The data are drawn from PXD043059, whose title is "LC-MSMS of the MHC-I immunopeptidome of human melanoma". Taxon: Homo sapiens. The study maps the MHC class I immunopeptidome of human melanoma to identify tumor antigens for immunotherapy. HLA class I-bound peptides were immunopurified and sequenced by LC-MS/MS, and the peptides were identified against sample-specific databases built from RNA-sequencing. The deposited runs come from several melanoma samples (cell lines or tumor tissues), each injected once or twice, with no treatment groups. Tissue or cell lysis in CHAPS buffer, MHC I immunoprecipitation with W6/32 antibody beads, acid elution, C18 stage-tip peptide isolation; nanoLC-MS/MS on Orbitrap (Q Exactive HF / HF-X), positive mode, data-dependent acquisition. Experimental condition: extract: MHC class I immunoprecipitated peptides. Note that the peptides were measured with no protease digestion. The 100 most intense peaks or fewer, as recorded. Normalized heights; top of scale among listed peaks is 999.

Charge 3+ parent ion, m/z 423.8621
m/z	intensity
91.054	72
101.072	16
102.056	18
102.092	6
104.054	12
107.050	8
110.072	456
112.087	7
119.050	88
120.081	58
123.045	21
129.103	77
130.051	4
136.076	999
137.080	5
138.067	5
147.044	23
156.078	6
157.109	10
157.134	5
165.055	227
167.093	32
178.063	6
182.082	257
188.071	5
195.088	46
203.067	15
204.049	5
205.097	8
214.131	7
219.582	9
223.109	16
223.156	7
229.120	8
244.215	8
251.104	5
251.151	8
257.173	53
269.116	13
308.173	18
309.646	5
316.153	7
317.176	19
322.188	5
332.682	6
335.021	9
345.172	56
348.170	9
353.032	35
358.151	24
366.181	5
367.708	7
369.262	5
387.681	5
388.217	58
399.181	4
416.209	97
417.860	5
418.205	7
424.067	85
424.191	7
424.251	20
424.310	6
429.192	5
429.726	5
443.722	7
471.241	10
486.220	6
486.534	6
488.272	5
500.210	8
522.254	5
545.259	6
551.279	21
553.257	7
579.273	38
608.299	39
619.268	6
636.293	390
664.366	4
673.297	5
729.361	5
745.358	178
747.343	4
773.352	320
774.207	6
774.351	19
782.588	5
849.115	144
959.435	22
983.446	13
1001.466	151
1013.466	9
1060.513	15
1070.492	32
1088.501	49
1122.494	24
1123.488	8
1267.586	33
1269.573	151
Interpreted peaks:
| m/z | ion |
|---|---|
| 182.082 | y1 |
| 269.116 | y2 |
| 214.131 | b2 |
| 345.172 | b3 |
| 416.209 | b4 |
| 579.273 | b5 |
| 636.293 | b6 |
| 773.352 | b7 |
| 443.722 | b8++ |
| 1001.466 | b9 |
| 1088.501 | b10 |
| 251.104 | y2-H2O |
| 673.297 | y6-H2O |
| 399.181 | b4-NH3 |
| 619.268 | b6-NH3 |
| 309.646 | b6-H2O++ |
| 983.446 | b9-H2O |
| 1070.492 | b10-H2O |
| 317.176 | a3 |
| 388.217 | a4 |
| 551.279 | a5 |
| 608.299 | a6 |
| 745.358 | a7 |
| 417.860 | p-H2O+++ |
| 1269.573 | p |
| 167.093 | int GH-CO |
| 195.088 | int GH |
| 203.067 | int DS |
| 223.156 | int HI-CO |
| 229.120 | int ID |
| 251.151 | int HI |
| 308.173 | int GHI |
| 316.153 | int IDS |
| 358.151 | int YGH |
| 366.181 | int HID |
| 429.192 | int AYGH |
| 104.054 | M immonium |
| 110.072 | H immonium |
| 112.087 | R-NH3 immonium |
| 136.076 | Y immonium |
| 137.080 | Y immonium M+1 |
| 774.351 | b7 M+1 |
First choice: RGMAYGHIDSY
Probability correct: 0.99
PTMs: none | Molecular formula: C55H80N16O17S | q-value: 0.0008 | Taxon: Homo sapiens | Residues the ladder does not order: R1-G2